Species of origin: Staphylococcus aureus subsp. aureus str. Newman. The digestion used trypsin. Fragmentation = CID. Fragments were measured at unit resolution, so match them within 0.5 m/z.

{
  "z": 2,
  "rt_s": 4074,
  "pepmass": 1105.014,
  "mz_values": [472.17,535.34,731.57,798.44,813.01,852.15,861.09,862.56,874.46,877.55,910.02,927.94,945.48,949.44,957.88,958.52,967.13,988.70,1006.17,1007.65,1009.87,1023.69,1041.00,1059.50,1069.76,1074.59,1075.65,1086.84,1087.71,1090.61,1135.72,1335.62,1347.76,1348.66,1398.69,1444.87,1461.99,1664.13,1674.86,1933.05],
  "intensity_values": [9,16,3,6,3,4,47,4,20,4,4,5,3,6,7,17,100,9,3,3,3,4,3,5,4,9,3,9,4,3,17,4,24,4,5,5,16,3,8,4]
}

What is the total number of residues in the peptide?
The peptide is 19 residues long.

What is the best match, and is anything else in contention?
* YLPDGSDNPDFNPNKPQYK	0.99

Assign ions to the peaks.
  535.34 y4
  731.57 y12++
  852.15 y15-H2O++
  861.09 y15++
  862.56 b8
  874.46 y7
  967.13 y17++
  988.70 y8
  1023.69 y18++
  1074.59 b10
  1075.65 b10 isotope
  1135.72 y9
  1335.62 b12
  1347.76 y11
  1348.66 y11 isotope
  1444.87 y12-NH3
  1461.99 y12
  1674.86 b15
  1933.05 y17